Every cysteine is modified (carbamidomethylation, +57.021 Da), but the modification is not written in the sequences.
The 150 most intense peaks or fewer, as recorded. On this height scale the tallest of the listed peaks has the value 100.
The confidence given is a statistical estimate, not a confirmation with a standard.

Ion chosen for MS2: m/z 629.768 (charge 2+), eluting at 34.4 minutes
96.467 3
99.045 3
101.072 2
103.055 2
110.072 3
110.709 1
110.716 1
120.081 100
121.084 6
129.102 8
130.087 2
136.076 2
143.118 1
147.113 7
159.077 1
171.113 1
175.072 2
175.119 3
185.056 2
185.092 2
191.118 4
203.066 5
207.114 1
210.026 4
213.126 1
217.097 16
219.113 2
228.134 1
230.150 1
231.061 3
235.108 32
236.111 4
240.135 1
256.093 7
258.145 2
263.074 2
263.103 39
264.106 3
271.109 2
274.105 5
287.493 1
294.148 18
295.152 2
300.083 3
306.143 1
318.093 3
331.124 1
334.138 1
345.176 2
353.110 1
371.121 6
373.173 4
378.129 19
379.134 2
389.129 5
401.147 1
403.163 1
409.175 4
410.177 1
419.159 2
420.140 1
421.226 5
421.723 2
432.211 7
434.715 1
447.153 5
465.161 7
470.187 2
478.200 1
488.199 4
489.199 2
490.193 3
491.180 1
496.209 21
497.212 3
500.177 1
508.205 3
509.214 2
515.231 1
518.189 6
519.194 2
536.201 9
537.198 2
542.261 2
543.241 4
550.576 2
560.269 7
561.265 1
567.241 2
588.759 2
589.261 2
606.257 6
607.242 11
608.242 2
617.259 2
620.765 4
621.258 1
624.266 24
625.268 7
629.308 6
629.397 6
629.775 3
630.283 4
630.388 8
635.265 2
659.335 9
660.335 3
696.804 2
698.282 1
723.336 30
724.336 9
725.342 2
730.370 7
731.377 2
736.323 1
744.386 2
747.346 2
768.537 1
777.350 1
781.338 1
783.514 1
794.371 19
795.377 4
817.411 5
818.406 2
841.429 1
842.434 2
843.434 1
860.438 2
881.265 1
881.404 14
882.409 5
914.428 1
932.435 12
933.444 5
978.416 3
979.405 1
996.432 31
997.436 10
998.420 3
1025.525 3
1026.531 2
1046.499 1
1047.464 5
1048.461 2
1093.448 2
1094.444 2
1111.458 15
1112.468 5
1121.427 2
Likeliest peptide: FDDSAVQSDM(ox)K, probability 0.99
PTMs: oxidation on M10
Elemental formula: C51H79N13O22S
Cleavages seen: 10 of 10
Precursor neutral mass: 1257.521 Da
Order taken from the database: none
Peaks accounted for: 101.072 imm Q, 120.081 imm F, 121.084 imm F 13C, 129.102 y1-H2O, 130.087 y1-NH3, 143.118 AV-CO internal, 147.113 y1, 159.077 SA internal, 171.113 AV internal, 175.072 DS-CO internal, 185.056 DS-H2O internal, 203.066 DS internal, 228.134 VQ internal, 230.150 y2-CH4SO, 231.061 DD internal, 235.108 a2, 236.111 a2 13C, 240.135 SAV-H2O internal, 256.093 DSA-H2O internal, 258.145 SAV internal, 263.103 b2, 264.106 b2 13C, 274.105 DSA internal, 294.148 y2, 295.152 y2 13C, 300.083 DDS-H2O internal, 318.093 DDS internal, 331.124 QSD internal, 345.176 y3-CH4SO, 373.173 DSAV internal, 378.129 b3, 379.134 b3 13C, 389.129 DDSA internal, 409.175 y3, 410.177 y3 13C, 432.211 y4-CH4SO, 447.153 b4-H2O, 465.161 b4, 478.200 y4-H2O, 496.209 y4, 497.212 y4 13C, 508.205 a5, 518.189 b5-H2O, 519.194 b5-H2O 13C, 536.201 b5, 560.269 y5-CH4SO, 606.257 y5-H2O, 607.242 y5-NH3, 608.242 y5-NH3 13C, 617.259 b6-H2O, 620.765 prec-H2O^2+, 621.258 prec-NH3^2+, 624.266 y5, 625.268 y5 13C, 635.265 b6, 659.335 y6-CH4SO, 660.335 y6-CH4SO 13C, 723.336 y6, 724.336 y6 13C, 725.342 y6 13C2, 730.370 y7-CH4SO, 731.377 y7-CH4SO 13C, 777.350 y7-NH3, 794.371 y7, 795.377 y7 13C, 817.411 y8-CH4SO, 881.404 y8, 882.409 y8 13C, 932.435 y9-CH4SO, 933.444 y9-CH4SO 13C, 978.416 y9-H2O, 979.405 y9-NH3, 996.432 y9, 997.436 y9 13C, 1047.464 y10-CH4SO, 1048.461 y10-CH4SO 13C, 1093.448 y10-H2O, 1094.444 y10-H2O 13C, 1111.458 y10, 1112.468 y10 13C

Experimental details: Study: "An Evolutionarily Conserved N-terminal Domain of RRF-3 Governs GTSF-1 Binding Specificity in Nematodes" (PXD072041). Species listed for the study: Caenorhabditis briggsae and Pristionchus pacificus. Sample conditions: material: whole animals (gravid adults); genotype: wild type; treatment: IgG control (rabbit IgG); time: adult; extract: immunoprecipitation. Proteins were cut into peptides with trypsin. Instrument: Q Exactive Plus; fragmentation: HCD.